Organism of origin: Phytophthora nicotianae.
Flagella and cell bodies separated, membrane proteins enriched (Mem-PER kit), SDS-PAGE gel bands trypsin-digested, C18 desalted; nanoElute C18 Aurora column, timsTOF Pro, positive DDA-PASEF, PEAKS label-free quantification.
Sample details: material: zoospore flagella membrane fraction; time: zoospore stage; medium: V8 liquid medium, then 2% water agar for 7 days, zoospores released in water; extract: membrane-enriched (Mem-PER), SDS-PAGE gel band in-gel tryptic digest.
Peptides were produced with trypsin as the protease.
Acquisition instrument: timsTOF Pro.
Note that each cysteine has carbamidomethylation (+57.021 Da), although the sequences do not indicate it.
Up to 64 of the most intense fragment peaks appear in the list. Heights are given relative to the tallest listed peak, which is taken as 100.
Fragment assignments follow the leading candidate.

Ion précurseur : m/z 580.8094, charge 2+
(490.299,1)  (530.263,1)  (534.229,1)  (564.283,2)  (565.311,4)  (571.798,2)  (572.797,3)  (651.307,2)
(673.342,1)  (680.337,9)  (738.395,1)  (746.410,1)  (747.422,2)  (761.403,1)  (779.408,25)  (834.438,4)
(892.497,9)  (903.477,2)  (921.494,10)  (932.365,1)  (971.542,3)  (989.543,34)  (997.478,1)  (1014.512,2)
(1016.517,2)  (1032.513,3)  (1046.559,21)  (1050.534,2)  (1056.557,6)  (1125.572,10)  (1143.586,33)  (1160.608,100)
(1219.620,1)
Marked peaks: y4 (565.311), y5 (680.337), y6 (779.408), y7 (892.497), y8 (989.543), y9 (1046.559), b9 (1014.512), y6-H2O (761.403), y8-H2O (971.542), b9-NH3 (997.478), p-H2O(2+) (571.798), p (1160.608), int DRFD (534.229)
Possible identities:
1) NGPIVDRFDK (confidence 0.99)
Theoretical neutral mass: 1159.5986 Da; Cleavages seen: 7 of 9; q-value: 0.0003; Measured neutral mass: 1159.604 Da